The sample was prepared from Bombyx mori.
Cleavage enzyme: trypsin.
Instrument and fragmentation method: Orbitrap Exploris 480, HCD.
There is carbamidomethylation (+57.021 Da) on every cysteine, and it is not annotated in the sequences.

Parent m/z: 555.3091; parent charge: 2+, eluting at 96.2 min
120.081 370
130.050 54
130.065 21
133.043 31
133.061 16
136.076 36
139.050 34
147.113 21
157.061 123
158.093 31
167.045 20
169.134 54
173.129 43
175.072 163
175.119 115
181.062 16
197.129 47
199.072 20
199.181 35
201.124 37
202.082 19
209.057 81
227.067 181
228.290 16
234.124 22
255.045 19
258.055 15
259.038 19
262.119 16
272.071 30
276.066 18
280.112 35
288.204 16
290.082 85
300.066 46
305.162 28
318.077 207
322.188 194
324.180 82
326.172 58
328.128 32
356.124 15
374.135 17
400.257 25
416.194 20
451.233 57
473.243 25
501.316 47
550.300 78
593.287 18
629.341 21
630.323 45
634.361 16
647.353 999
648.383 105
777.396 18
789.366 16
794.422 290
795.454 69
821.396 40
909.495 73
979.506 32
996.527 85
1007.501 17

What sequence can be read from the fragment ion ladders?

Precursor at m/z 555.3091 and 2+, hence neutral mass 1108.604 Da.

y series, C-terminal residue first, counted from water plus a proton (19.018):
y1 175.119: +156.101 = R
y2 288.204: +113.085 = L/I
y4 501.316: +213.112 = a mass that would fit G + R, or N + V
y5 648.383: +147.067 = F
y6 795.454: +147.071 = F
y7 909.495: +114.041 = N
y8 996.527: +87.032 = S
Remaining mass between the last y ion and MH+: 113.08 = L/I

That gives LSNFF(213.112 Da)LR; these steps do not settle the rest. Leu and Ile weigh the same, so both are written L.

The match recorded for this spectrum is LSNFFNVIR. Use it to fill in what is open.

213.112: NV, 213.111 by calculation
Peptide mass: 1108.603 Da (calculated).

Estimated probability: 99%
Identified fragments: 120.081 (imm. F) | 158.093 (y1-NH3) | 173.129 (a2) | 175.119 (y1) | 201.124 (b2) | 288.204 (y2) | 501.316 (y4) | 648.383 (y5) | 795.454 (y6) | 909.495 (y7) | 979.506 (y8-NH3) | 996.527 (y8)